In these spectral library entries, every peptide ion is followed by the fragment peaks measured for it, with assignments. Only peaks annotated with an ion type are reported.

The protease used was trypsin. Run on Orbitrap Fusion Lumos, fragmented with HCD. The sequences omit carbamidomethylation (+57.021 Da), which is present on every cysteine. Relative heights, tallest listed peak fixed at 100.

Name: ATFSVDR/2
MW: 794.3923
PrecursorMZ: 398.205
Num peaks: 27
112.087 2 imm. R-NH3
120.081 68 imm. F
145.098 35 a2+
155.082 5 b2-H2O+
158.093 5 y1-NH3+
159.113 4 internal SV-CO
173.093 19 b2+
175.120 51 y1+
187.109 3 internal SV
207.114 7 internal FS-CO
217.098 2 internal FS-H2O
221.129 22 internal TF-CO
231.114 6 internal TF-H2O
235.109 7 internal FS
249.125 2 internal TF
273.120 18 y2-NH3+
290.146 10 y2+
302.151 3 b3-H2O+
372.188 4 y3-NH3+
389.216 21 y3+
458.236 3 y4-H2O+
459.222 4 y4-NH3+
476.248 100 y4+
605.307 6 y5-H2O+
623.316 81 y5+
706.356 2 y6-H2O+
724.364 8 y6+
Match confidence: secure